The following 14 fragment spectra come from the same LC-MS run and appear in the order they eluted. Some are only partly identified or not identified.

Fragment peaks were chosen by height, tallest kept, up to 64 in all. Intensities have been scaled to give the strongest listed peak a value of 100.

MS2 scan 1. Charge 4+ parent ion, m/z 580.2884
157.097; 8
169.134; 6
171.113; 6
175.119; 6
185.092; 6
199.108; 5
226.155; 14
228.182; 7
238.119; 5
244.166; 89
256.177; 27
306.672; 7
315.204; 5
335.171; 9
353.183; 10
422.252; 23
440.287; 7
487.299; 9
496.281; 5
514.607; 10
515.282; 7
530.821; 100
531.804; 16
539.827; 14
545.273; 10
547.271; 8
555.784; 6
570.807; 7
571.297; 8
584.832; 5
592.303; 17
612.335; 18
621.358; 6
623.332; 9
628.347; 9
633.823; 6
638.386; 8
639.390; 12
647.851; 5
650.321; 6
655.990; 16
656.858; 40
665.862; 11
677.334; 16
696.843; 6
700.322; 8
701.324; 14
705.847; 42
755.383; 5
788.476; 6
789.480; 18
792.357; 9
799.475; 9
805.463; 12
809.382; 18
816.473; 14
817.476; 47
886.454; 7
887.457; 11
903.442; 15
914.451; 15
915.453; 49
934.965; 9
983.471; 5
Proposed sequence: PGPTPSGTNVGSSGRS(+79.97)PSKAVAAR, 0.70; PGPTPSGTNVGSS(+79.97)GRSPSKAVAAR, 0.15
Localization is not certain.
Source protein: Protein transport protein Sec61 subunit beta (Sec61b, Q9CQS8)
Organism: Mus musculus
Marked peaks for the leading candidate:
705.85	y_14++
656.86	y_14-H3PO4++
809.38	b_9+
655.99	y_20+++
677.33	y_13++
353.18	b_4+
487.30	y_5+
799.48	y_8+
335.17	b_4-H2O+
628.35	y_13-H3PO4++
792.36	b_9-NH3+
175.12	y_1+
696.84	y_14-H2O++
633.82	y_12++
584.83	y_12-H3PO4++
755.38	y_15++

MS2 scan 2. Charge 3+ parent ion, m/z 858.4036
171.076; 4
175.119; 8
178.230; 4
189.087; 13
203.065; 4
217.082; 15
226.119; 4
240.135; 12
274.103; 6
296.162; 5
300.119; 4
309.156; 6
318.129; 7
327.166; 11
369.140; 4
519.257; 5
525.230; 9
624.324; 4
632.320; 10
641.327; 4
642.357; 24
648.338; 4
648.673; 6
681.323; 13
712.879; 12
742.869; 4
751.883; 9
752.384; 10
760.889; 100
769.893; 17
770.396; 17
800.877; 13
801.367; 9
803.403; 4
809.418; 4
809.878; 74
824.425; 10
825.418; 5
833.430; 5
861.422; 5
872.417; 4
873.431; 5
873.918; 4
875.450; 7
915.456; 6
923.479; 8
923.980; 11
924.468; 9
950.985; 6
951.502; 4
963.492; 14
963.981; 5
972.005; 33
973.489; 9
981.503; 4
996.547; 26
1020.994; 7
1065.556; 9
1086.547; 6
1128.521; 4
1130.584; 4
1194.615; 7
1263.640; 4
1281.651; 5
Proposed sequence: SETSQPPT(+79.97)PGSPSHSPLHSGPRPR, 0.50; SETSQPPTPGS(+79.97)PSHSPLHSGPRPR, 0.35
Localization is not certain.
Source protein: Tau-tubulin kinase 1 (Ttbk1, Q6PCN3)
Organism: Mus musculus
Marked peaks for the leading candidate:
972.01	y_19-H3PO4++
217.08	b_2+
189.09	a_2+
712.88	y_13++
923.98	y_18-H3PO4++ isotope
824.43	y_16-H2O++
923.48	y_18-H3PO4++
175.12	y_1+
1020.99	y_19++
318.13	b_3+
833.43	y_16++
300.12	b_3-H2O+

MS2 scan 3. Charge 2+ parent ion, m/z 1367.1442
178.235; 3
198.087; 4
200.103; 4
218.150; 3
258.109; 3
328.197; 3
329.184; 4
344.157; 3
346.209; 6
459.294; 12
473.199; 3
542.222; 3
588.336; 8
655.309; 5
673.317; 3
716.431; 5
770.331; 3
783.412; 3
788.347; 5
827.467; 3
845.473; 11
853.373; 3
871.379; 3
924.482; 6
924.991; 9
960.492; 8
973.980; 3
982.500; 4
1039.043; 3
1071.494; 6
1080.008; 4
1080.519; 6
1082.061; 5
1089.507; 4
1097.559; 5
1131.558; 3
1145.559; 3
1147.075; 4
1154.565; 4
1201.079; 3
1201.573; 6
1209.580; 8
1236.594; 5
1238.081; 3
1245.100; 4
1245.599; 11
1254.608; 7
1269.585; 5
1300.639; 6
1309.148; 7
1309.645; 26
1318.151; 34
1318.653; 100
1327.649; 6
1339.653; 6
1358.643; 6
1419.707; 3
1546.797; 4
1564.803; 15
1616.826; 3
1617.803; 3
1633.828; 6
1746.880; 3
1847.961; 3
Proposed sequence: GSAQESLDTIS(+79.97)PKNQHDEKELQAK, 0.90; GSAQESLDT(+79.97)ISPKNQHDEKELQAK, 0.05
Localization is not certain.
Source protein: Microtubule-associated protein 2 (Map2, P20357)
Organism: Mus musculus
Marked peaks for the leading candidate:
1318.65	parent-H3PO4++ isotope
1318.15	parent-H3PO4++
1564.80	y_13+
459.29	y_4+
845.47	y_7+
924.99	y_16-H3PO4++ isotope
588.34	y_5+
960.49	y_8+
1209.58	b_22-H3PO4++
346.21	y_3+
1339.65	y_11+
1633.83	y_14-H3PO4+
924.48	y_16-H3PO4++
1071.49	b_11-H3PO4+
1097.56	y_9+
716.43	y_6+
655.31	b_7-H2O+
788.35	b_8+
1082.06	y_19-H3PO4++
329.18	y_3-NH3+
198.09	b_3-H2O+
1546.80	y_13-H2O+
1245.10	b_23-H3PO4++
200.10	internal AQ
542.22	b_6-H2O+
673.32	b_7+
871.38	b_9-H2O+
473.20	b_5+
827.47	y_7-H2O+
1847.96	y_16-H3PO4+
218.15	y_2+
1145.56	b_21-H3PO4++
328.20	y_3-H2O+
344.16	b_4+
258.11	internal QE
770.33	b_8-H2O+

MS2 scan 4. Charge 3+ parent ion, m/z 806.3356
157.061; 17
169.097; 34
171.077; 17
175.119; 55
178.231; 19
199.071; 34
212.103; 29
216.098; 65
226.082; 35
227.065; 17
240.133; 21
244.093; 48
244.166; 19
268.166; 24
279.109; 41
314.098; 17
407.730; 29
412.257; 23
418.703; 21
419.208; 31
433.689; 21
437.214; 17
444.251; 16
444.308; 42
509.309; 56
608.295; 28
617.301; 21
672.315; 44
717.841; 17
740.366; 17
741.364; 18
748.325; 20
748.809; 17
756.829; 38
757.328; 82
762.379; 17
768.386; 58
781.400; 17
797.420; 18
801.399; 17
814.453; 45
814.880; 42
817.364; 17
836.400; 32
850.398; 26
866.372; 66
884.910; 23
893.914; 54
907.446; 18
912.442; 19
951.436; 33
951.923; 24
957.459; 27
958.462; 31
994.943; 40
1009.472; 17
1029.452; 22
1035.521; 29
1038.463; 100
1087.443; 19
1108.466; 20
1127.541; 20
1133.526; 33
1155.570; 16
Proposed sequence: NESSDSALGDSES(+79.97)EDTGPDIRR, 0.55; NESSDSALGDS(+79.97)ESEDTGPDIRR, 0.40
Localization is not certain.
Source protein: Folliculin-interacting protein 1 (Fnip1, Q68FD7)
Organism: Mus musculus
Marked peaks for the leading candidate:
1038.46	y_20-H3PO4++
216.10	a_2+
175.12	y_1+
893.91	y_17-H3PO4++
244.09	b_2+
814.45	y_7+
672.32	y_12-H3PO4++
444.31	y_3+
814.88	y_15-H3PO4++
994.94	y_19-H3PO4++
226.08	b_2-H2O+
951.44	y_18-H3PO4++
407.73	y_7++
850.40	y_16-H3PO4++
1127.54	y_10-H3PO4+
1087.44	y_20++
797.42	y_7-NH3+
314.10	b_3-NH3+
227.07	b_2-NH3+

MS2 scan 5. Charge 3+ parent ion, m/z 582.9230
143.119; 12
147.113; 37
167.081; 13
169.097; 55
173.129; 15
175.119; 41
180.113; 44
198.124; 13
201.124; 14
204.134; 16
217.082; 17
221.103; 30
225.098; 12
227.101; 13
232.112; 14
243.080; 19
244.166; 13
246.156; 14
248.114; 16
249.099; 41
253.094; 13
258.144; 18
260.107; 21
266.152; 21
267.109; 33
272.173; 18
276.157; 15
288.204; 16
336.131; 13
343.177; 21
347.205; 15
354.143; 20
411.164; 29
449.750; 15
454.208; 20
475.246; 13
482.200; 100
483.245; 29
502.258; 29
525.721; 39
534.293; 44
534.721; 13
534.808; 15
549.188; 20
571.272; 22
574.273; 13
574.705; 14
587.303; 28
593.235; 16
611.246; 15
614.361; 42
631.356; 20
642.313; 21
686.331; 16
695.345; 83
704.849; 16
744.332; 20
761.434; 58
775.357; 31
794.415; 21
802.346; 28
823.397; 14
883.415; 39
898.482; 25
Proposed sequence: VC(+57.02)SESSTHFAT(+79.97)LTAR, 0.98
Source protein: Krev interaction trapped protein 1 (Krit1, Q6S5J6)
Organism: Mus musculus
Marked peaks:
695.35	y_13-H3PO4++
761.43	y_7-H3PO4+
614.36	y_6-H3PO4+
175.12	y_1+
775.36	y_14-H3PO4++
587.30	y_11-H3PO4++
898.48	y_8-H3PO4+
260.11	b_2+
744.33	y_13++
449.75	y_8-H3PO4++
347.21	y_3+
232.11	a_2+
246.16	y_2+

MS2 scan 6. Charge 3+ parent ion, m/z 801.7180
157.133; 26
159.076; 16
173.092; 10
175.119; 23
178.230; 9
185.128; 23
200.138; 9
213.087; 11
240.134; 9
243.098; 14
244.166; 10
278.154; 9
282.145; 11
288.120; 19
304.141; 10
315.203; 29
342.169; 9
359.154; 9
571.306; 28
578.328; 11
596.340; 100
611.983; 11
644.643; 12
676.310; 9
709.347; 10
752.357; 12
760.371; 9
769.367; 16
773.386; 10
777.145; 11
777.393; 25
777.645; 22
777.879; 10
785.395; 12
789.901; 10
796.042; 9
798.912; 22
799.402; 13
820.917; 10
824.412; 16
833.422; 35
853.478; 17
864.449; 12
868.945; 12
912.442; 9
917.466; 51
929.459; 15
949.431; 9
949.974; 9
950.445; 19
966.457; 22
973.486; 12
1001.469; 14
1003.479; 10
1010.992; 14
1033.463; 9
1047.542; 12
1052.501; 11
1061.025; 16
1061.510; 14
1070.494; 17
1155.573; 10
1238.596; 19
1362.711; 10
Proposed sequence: LATGEPAS(+79.97)PHDSLGHSGLPPSPAK, 0.90
Source protein: Voltage-dependent P/Q-type calcium channel subunit alpha-1A (Cacna1a, P97445)
Organism: Mus musculus
Marked peaks:
596.34	y_6+
917.47	y_19-H3PO4++
833.42	y_17-H3PO4++
315.20	y_3+
157.13	a_2+
185.13	b_2+
798.91	y_16++
966.46	y_19++
288.12	internal TGE
853.48	y_9+
159.08	internal TG
1061.03	y_22-H3PO4++
1001.47	b_20++
868.95	y_18-H3PO4++
578.33	y_6-H2O+
282.15	internal PPS
1362.71	y_14+
709.35	b_8-H3PO4+
789.90	y_16-H2O++
173.09	internal AT
200.14	y_2-H2O+
796.04	parent-NH3+++
359.15	internal ATGE

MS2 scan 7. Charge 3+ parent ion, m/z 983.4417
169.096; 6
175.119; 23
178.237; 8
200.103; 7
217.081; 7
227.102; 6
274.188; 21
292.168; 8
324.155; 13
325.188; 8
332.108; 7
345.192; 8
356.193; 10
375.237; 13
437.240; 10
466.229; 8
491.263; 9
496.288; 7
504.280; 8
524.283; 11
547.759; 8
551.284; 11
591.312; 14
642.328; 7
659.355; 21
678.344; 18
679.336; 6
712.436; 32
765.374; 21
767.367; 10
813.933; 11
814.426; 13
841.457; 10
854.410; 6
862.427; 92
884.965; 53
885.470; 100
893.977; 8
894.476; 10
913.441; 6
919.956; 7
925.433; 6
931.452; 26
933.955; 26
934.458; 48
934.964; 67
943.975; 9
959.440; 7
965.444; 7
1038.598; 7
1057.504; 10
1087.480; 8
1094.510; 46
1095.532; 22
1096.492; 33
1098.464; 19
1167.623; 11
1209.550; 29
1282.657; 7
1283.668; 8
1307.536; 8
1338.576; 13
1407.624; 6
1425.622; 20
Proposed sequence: YKAQPAPPELNSESEDYS(+79.97)PSSSETVR, 0.90
Source protein: Serine/threonine-protein kinase DCLK1 (Dclk1, Q9JLM8)
Organism: Mus musculus
Marked peaks:
862.43	y_8+
1094.51	y_10-H3PO4+
1096.49	y_20-H3PO4++
1209.55	y_11-H3PO4+
931.45	y_9-H3PO4+
175.12	y_1+
765.37	y_7+
274.19	y_2+
659.36	b_6+
1425.62	y_13-H3PO4+
678.34	y_6+
591.31	y_5+
324.16	internal PPE
1338.58	y_12-H3PO4+
375.24	y_3+
551.28	internal PPELN
437.24	internal PPEL
491.26	b_4+
345.19	b_3-H2O+
1307.54	y_11+
504.28	y_4+
466.23	y_9-H3PO4++
547.76	y_10-H3PO4++
292.17	b_2+
642.33	b_6-NH3+
200.10	internal AQ
217.08	internal SE
332.11	internal SED
227.10	internal PE
169.10	internal PA

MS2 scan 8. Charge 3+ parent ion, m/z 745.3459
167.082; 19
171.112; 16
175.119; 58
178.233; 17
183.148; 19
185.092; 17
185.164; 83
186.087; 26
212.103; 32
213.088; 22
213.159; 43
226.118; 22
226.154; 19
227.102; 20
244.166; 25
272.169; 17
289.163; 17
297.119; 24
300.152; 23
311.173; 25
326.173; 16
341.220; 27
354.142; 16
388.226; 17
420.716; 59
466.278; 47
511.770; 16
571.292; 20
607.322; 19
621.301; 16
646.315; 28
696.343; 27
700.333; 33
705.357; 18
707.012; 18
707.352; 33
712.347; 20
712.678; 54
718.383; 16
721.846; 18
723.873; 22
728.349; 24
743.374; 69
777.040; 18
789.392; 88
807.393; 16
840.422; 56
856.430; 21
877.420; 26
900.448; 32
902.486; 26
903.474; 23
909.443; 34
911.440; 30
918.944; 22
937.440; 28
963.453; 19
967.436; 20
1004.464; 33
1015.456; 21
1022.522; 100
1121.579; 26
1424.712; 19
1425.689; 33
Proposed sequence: IVEGQGQSSEVIS(+79.97)PPEEVNR, 0.90
Source protein: Kinesin-like protein KIF1B (Kif1b, Q60575)
Organism: Mus musculus
Marked peaks:
1022.52	y_9-H3PO4+
185.16	a_2+
743.37	y_6+
420.72	y_7++
175.12	y_1+
840.42	y_7+
712.68	parent-H3PO4+++
213.16	b_2+
909.44	y_8-H3PO4+
646.32	y_5+
1121.58	y_10-H3PO4+
1015.46	b_10+
1424.71	y_13-H3PO4+
388.23	y_3+
289.16	y_2+
511.77	y_9-H3PO4++

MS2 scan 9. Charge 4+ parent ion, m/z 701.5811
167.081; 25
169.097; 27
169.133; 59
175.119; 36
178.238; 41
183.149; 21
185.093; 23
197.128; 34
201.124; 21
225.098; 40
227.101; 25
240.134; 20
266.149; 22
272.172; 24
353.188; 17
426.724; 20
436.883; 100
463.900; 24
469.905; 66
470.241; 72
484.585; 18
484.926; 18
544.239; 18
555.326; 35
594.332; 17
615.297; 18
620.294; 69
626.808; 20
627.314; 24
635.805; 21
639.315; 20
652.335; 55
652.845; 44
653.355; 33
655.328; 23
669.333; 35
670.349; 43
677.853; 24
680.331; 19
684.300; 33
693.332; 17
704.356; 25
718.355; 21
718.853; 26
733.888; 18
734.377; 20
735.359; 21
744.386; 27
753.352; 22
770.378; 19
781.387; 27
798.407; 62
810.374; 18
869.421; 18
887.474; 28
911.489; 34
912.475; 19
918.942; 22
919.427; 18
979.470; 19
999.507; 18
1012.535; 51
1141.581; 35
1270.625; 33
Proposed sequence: HSVKFGNVDADS(+79.97)PVEETIQDHSALK, 0.90
Source protein: DmX-like protein 2 (Dmxl2, Q8BPN8)
Organism: Mus musculus
Marked peaks:
620.29	b_12-H3PO4++
798.41	y_7+
652.34	y_6-H2O+
1012.54	y_9+
670.35	y_6+
225.10	b_2+
1141.58	y_10+
555.33	y_5+
911.49	y_8+
1270.63	y_11+
781.39	y_7-NH3+
718.85	b_14-H3PO4++ isotope
627.31	y_11-H2O++ isotope
918.94	y_17-H3PO4++
201.12	y_4-NH3++
718.36	b_14-H3PO4++
635.81	y_11++
426.72	b_8-NH3++
639.32	b_6-NH3+
626.81	y_11-H2O++

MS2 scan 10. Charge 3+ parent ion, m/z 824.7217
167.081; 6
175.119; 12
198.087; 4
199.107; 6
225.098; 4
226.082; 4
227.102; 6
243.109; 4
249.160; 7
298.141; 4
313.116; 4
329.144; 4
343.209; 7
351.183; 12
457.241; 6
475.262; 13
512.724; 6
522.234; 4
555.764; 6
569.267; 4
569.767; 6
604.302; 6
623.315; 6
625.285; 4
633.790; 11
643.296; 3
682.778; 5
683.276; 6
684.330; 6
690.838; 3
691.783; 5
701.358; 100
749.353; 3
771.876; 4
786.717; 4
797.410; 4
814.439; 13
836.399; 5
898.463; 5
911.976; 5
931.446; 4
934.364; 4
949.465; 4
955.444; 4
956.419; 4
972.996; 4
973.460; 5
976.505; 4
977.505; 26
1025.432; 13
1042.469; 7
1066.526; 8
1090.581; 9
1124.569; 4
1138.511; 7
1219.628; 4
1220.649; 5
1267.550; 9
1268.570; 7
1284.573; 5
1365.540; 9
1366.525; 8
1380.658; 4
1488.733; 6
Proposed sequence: QNSATERADS(+79.97)IEIYIPEAQTR, 0.85; QNSAT(+79.97)ERADSIEIYIPEAQTR, 0.10
Localization is not certain.
Source protein: Disks large-associated protein 2 (Dlgap2, Q8BJ42)
Organism: Mus musculus
Marked peaks for the leading candidate:
701.36	y_6+
977.51	y_8+
475.26	y_4+
814.44	y_7+
351.18	y_6++
175.12	y_1+
1090.58	y_9+
1365.54	b_12-NH3+
1066.53	y_19-H3PO4++
1042.47	b_10-H3PO4+
604.30	y_5+
684.33	y_6-NH3+
199.11	internal PE-CO
683.28	b_12-NH3++
227.10	internal PE
682.78	b_12-H2O++
1284.57	b_12-H3PO4+
691.78	b_12++
226.08	b_2-NH3+
329.14	internal EAQ
313.12	b_3-NH3+
797.41	y_7-NH3+
225.10	b_2-H2O+
243.11	b_2+
956.42	b_9-NH3+
298.14	internal PEA
1219.63	y_10+

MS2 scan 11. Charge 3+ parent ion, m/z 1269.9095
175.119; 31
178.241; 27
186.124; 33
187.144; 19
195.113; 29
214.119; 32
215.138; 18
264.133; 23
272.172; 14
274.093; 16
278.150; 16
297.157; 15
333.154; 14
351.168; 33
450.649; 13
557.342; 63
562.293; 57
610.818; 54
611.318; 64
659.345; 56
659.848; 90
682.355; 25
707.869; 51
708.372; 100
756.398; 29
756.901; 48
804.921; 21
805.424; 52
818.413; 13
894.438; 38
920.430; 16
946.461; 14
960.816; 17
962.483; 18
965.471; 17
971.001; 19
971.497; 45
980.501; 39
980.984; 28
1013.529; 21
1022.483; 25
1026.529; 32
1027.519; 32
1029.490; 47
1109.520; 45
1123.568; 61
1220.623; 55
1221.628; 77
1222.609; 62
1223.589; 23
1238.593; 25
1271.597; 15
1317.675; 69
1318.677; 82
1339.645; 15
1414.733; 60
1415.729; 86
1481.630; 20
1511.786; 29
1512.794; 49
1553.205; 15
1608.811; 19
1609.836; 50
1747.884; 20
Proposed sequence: TLGSQS(+79.97)FNTSDSTMLT(+79.97)PPSSPPPPPPPNEEPATLR, 0.10; TLGSQS(+79.97)FNTSDSTMLTPPSS(+79.97)PPPPPPPNEEPATLR, 0.10; TLGS(+79.97)QSFNTSDSTMLT(+79.97)PPSSPPPPPPPNEEPATLR, 0.05; TLGS(+79.97)QSFNTSDSTMLTPPSS(+79.97)PPPPPPPNEEPATLR, 0.05
Localization is not certain.
Marked peaks for the leading candidate:
659.85	y_12++ isotope
1415.73	y_13+ isotope
1318.68	y_12+ isotope
1221.63	y_11+ isotope
1317.68	y_12+
611.32	y_11++ isotope
557.34	y_5+
1123.57	y_10+
1414.73	y_13+
562.29	y_10++
659.35	y_12++
1220.62	y_11+
610.82	y_11++
707.87	y_13++
1512.79	y_14+ isotope
756.90	y_14++ isotope
980.50	y_19-NH3++
186.12	y_3-H2O++
1026.53	y_9+
175.12	y_1+
756.40	y_14++
1511.79	y_14+
804.92	y_15++
187.14	a_2+
1608.81	y_15+
215.14	b_2+

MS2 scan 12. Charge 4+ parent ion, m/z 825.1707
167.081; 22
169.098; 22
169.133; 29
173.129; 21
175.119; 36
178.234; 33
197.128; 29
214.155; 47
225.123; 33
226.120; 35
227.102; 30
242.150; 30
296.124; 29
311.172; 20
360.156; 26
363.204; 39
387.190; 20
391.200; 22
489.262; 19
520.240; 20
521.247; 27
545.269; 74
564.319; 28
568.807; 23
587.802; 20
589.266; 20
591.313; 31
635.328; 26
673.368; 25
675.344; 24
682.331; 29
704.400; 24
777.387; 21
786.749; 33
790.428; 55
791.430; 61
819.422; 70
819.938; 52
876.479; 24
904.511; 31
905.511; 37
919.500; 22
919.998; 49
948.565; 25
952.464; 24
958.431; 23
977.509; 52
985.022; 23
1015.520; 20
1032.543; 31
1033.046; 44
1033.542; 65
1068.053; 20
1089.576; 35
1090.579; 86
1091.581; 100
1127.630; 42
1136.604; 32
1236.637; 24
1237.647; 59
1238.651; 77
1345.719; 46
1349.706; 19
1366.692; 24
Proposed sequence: AAADPFDTS(+79.97)SGSVQLIAIKPSALPVVHPASDR, 0.15; AAADPFDTSSGS(+79.97)VQLIAIKPSALPVVHPASDR, 0.15; AAADPFDTSS(+79.97)GSVQLIAIKPSALPVVHPASDR, 0.15; AAADPFDT(+79.97)SSGSVQLIAIKPSALPVVHPASDR, 0.10
Localization is not certain.
Marked peaks for the leading candidate:
1091.58	y_10+ isotope
1090.58	y_10+
545.27	y_5+
977.51	y_9+
1345.72	y_13+
175.12	y_1+
682.33	y_6+
360.16	y_3-NH3+
673.37	y_13++
391.20	y_7++
489.26	y_9++

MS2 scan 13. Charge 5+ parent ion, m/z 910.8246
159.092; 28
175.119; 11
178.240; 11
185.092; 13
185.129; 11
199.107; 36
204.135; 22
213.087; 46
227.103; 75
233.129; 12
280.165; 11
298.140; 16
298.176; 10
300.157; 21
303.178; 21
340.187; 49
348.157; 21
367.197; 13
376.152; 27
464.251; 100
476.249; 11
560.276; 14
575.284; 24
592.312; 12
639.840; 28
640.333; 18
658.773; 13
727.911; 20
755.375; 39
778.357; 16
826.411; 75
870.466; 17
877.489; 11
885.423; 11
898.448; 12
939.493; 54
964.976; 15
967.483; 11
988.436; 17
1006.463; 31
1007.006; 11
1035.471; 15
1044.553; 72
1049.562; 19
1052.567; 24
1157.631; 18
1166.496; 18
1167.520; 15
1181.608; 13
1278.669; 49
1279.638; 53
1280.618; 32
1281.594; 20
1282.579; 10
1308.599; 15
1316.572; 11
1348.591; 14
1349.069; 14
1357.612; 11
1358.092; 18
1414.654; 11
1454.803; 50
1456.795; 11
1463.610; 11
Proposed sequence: IADFGMC(+57.02)KENIWDGVTTKTFC(+57.02)GT(+79.97)PDYIAPEIIAYQPYGK, 0.40; IADFGMC(+57.02)KENIWDGVT(+79.97)TKTFC(+57.02)GTPDYIAPEIIAYQPYGK, 0.15; IADFGMC(+57.02)KENIWDGVTT(+79.97)KTFC(+57.02)GTPDYIAPEIIAYQPYGK, 0.10; IADFGMC(+57.02)KENIWDGVTTKT(+79.97)FC(+57.02)GTPDYIAPEIIAYQPYGK, 0.10
Localization is not certain.
Marked peaks for the leading candidate:
464.25	y_4+
826.41	y_7+
939.49	y_8+
340.19	internal PEI
1278.67	y_11+
755.38	y_6+
639.84	y_11++
159.09	immonium W
376.15	internal PDY
575.28	y_5-NH3+
1052.57	y_9+
204.14	y_2+
300.16	b_3+
1166.50	b_10+
298.14	internal APE
367.20	y_3+
1181.61	y_10+
592.31	y_5+
476.25	internal IAYQ
185.13	b_2+

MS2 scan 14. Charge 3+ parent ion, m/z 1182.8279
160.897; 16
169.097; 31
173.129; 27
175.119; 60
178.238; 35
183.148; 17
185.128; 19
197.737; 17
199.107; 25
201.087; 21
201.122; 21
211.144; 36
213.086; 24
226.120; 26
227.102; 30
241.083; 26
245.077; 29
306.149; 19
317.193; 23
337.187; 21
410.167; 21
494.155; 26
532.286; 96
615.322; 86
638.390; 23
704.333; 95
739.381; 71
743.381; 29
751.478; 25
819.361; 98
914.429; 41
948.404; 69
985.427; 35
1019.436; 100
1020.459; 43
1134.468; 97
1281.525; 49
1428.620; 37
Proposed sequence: ALLGTS(+79.97)LLLDGVES(+79.97)ESDEEFFDAEDGDSQAAR, 0.30; ALLGTS(+79.97)LLLDGVESES(+79.97)DEEFFDAEDGDSQAAR, 0.25; ALLGT(+79.97)SLLLDGVES(+79.97)ESDEEFFDAEDGDSQAAR, 0.15; ALLGT(+79.97)SLLLDGVESES(+79.97)DEEFFDAEDGDSQAAR, 0.15
Localization is not certain.
Source protein: Intermembrane lipid transfer protein VPS13C (Vps13c, Q8BX70)
Organism: Mus musculus
Marked peaks for the leading candidate:
1019.44	y_10+
819.36	y_8+
1134.47	y_11+
532.29	y_5+
704.33	y_7+
948.40	y_9+
175.12	y_1+
1281.53	y_12+
1428.62	y_13+
245.08	internal DE
751.48	b_8-H3PO4+
317.19	y_3+
638.39	b_7-H3PO4+
201.09	internal AE
185.13	b_2+

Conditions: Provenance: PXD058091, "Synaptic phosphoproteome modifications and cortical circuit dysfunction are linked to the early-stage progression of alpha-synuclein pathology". Organism(s): Mus musculus. Sample conditions: strain: C57; material: sensorimotor cortex homogenate; treatment: monomeric alpha-synuclein (control); time: 3 months post-injection; extract: phosphopeptide enrichment (PolyMAC). The digestion used trypsin. For these measurements the instrument was Orbitrap Fusion Lumos and fragmentation was done by HCD.